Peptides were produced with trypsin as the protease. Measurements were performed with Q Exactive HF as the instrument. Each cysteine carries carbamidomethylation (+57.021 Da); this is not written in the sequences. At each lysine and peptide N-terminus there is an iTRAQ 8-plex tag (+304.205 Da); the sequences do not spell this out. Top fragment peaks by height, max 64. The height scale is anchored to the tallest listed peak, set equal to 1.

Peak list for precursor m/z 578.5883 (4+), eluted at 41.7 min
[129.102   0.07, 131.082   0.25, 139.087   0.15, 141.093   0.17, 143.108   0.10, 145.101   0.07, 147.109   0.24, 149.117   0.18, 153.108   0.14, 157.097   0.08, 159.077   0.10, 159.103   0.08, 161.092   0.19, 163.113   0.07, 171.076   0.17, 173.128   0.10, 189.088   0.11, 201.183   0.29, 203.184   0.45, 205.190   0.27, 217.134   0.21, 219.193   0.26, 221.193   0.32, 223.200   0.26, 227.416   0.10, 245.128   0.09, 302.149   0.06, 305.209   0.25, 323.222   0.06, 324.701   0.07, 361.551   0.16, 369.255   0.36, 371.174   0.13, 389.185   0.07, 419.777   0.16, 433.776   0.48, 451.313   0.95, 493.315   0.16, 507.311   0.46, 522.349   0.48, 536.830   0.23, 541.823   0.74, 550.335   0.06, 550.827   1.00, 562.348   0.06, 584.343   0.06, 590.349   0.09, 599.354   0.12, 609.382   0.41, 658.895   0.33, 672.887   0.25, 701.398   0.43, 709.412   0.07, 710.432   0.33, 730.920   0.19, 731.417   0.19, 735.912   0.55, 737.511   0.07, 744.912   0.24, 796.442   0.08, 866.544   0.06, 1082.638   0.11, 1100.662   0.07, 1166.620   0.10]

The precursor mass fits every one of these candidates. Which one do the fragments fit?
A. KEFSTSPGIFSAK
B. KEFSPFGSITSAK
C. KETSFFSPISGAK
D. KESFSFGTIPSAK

B. Matched b and y ion counts: 10 for A, 15 for B, 7 for C and 9 for D.

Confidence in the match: near certain, 99%
Fragment assignments:
* 550.827 = b4++
* 451.313 = y1
* 541.823 = b4-H2O++
* 735.912 = b8-H2O++
* 522.349 = y2
* 433.776 = b2++
* 507.311 = b3++
* 701.398 = b7++
* 609.382 = y3
* 369.255 = b1++
* 710.432 = y4
* 672.887 = b6++
* 131.082 = internal-SA-CO
* 305.209 = intact tag
* 744.912 = b8++
* 217.134 = internal-PF-CO
* 599.354 = b5++
* 1082.638 = b4-H2O
* 159.077 = internal-SA
* 245.128 = internal-PF
* 590.349 = b5-H2O++
* 1100.662 = b4
* 737.511 = b1
* 302.149 = internal-PFG
* 866.544 = b2